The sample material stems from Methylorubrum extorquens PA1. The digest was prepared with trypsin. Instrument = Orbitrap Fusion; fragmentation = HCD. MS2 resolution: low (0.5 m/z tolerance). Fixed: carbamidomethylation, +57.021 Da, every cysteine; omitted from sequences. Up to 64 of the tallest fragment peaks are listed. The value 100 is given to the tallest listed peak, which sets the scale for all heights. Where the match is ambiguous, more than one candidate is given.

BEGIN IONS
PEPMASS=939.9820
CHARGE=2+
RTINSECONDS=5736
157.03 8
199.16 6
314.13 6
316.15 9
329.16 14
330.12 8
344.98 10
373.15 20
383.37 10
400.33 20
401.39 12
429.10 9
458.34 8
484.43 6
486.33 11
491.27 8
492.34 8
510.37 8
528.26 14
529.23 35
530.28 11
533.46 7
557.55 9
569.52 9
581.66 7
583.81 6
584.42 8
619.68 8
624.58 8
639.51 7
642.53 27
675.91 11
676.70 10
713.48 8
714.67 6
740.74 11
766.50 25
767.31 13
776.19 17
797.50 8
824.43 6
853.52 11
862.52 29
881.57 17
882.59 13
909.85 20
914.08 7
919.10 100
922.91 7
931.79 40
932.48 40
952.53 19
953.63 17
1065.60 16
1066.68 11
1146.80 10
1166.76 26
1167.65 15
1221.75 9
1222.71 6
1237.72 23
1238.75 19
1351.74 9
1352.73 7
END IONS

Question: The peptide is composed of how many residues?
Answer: 17 amino acid residues.

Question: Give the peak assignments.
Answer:
491.27  y4
766.50  y6
881.57  y7
952.53  y8
1065.60  y9
533.46  y9^2+
1166.76  y10
583.81  y10^2+
1237.72  y11
619.68  y11^2+
675.91  y12^2+
740.74  y13^2+
776.19  y14^2+
157.03  b1
329.16  b3
400.33  b4
529.23  b5
642.53  b6
713.48  b7
824.43  y15-H2O^2+
624.58  b6-H2O
530.28  b5 isotope
767.31  y6 isotope
1066.68  y9 isotope
1167.65  y10 isotope
1238.75  y11 isotope

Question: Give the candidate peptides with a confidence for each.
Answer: [Carbamyl]-LGDAELATLADKFTQSR
Probability: 85%

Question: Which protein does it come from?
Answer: Cyclic nucleotide-binding protein (BK022_21830, A0A1S1P1D7), residues 88 to 104 (not unique: other genes encoding it, 1).

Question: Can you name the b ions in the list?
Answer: b1, b3, b4, b5, b6 and b7.

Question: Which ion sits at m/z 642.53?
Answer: m/z 642.53 = b6; the first 6 residues (LGDAEL), charge 1+.

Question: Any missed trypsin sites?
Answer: 1 found, after K12.